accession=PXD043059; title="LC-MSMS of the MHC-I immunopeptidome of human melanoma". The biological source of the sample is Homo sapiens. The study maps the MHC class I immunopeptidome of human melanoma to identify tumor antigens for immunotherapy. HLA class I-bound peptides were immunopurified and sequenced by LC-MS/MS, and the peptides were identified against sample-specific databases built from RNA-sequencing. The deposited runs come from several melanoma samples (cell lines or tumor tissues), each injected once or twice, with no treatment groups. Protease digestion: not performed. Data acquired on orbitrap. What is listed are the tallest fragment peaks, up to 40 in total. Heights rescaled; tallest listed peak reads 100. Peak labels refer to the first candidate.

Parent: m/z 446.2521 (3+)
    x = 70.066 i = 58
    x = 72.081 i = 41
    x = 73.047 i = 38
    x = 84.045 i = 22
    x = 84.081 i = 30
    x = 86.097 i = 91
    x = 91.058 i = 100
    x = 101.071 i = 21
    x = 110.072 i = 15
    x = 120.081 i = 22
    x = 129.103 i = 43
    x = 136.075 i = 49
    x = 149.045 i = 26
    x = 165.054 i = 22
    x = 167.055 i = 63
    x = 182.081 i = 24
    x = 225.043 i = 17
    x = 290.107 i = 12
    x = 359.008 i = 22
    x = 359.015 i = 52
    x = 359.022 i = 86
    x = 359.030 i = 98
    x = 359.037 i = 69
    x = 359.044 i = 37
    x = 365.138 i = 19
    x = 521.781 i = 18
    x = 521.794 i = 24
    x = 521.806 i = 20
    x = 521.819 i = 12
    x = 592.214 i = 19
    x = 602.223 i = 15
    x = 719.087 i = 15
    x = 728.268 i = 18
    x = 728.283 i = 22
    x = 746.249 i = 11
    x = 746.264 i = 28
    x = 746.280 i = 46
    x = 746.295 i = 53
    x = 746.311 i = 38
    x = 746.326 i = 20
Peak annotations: 182.08 [y1], 521.79 [b8^2], 84.05 [E-H2O immonium], 84.08 [K-NH3 immonium], 86.10 [L/I immonium], 136.08 [Y immonium]
Proposed sequence: RLMKELRDIY
Reliability: about even